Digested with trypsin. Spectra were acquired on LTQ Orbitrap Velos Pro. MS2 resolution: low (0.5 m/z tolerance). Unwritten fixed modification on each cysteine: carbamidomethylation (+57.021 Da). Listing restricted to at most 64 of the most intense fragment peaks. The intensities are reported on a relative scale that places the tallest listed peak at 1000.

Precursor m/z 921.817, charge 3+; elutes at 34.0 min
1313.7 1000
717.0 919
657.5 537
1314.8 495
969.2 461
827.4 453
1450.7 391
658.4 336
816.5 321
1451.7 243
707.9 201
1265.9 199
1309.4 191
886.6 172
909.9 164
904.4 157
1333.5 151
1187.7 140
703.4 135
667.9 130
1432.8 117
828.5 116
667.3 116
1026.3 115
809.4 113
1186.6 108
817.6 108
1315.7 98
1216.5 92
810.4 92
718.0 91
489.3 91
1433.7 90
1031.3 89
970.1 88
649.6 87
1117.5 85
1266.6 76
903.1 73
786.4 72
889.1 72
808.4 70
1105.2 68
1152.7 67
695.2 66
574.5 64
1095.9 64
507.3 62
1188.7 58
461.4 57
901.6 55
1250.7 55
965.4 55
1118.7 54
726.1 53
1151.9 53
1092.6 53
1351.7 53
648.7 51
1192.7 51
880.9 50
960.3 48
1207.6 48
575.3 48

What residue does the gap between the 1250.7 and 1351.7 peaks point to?
The separation is 101.0, consistent with threonine (T) at residue mass 101.0.

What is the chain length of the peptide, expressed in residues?
It has 28 residues.

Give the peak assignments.
y4 461.4
y5 +L 574.5
y6 +E 703.4
y7 +I 816.5
y10 +DSV 1117.5
y12 +PV 1313.7
y12^2+ 657.5
y19^2+ 969.2
y20^2+ +N 1026.3
y22^2+ +GT 1105.2
b9 827.4
b12 +PPA 1092.6
b14 +GT 1250.7
b15 +T 1351.7
b16 +V 1450.7
b22^2+ 1031.3
b25^2+ +ELQ 1216.5
b26^2+ +V 1265.9
b27^2+ +S 1309.4
b9-18 809.4
b15-18^2+ 667.3
b16-18^2+ 717.0
y7 isotope 817.6
b9 isotope 828.5
y10 isotope 1118.7
y12 isotope 1314.8
b16 isotope 1451.7

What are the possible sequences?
{"PAGEVTGTNPPAGTTVPVDSVIELQVSK": "high, 99%"}